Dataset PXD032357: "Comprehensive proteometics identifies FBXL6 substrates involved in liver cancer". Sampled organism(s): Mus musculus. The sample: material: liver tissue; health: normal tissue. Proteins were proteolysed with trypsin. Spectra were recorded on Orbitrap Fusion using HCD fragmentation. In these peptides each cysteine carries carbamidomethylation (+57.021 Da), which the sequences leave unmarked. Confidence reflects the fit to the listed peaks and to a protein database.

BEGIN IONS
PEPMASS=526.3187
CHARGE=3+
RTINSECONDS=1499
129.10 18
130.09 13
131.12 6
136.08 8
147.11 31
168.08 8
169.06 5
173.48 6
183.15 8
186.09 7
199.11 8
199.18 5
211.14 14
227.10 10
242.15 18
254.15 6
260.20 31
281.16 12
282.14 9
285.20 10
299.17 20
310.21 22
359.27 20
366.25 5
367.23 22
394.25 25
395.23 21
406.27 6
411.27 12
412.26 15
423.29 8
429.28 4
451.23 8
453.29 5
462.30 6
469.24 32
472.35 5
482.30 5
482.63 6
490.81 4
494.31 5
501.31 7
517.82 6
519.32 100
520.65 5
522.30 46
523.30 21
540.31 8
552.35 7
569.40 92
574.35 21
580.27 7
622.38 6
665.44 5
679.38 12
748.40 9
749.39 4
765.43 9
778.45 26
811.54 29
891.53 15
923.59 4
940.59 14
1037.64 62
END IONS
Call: QGLLQPEK(gg)PIVLK - 0.50; QGILQPEK(gg)PIVLK - 0.50
These differ only by I and L, which have the same mass.
Peaks accounted for for the first candidate: y8++ 519.32, y5 569.40, y8 1037.64, b5-H2O 522.30, int(PEK(gg)) 469.24, y1 147.11, y2 260.20, y6 811.54, int(PEK(gg)PIV) 778.45, b4-H2O 394.25, int(PIV) 310.21, y9-H2O++ 574.35, b4-NH3 395.23, y3 359.27, b3 299.17, int(LQ) 242.15, y1-H2O 129.10, b4 412.26, int(PI) 211.14, y7 940.59, y1-NH3 130.09, b3-H2O 281.16, int(PEK(gg)PI) 679.38, int(PE) 227.10, y5++ 285.20, b7-H2O 748.40, b3-NH3 282.14, int(PI-CO) 183.15, int(PE-CO) 199.11, b5 540.31, int(PIVL) 423.29, int(PEK(gg)-H2O) 451.23, b2-H2O 168.08, int(K(gg)PIV) 552.35, b2 186.09, y6++ 406.27, parent-NH3+++ 520.65, y4 472.35, b2-NH3 169.06, int(K(gg)PI) 453.29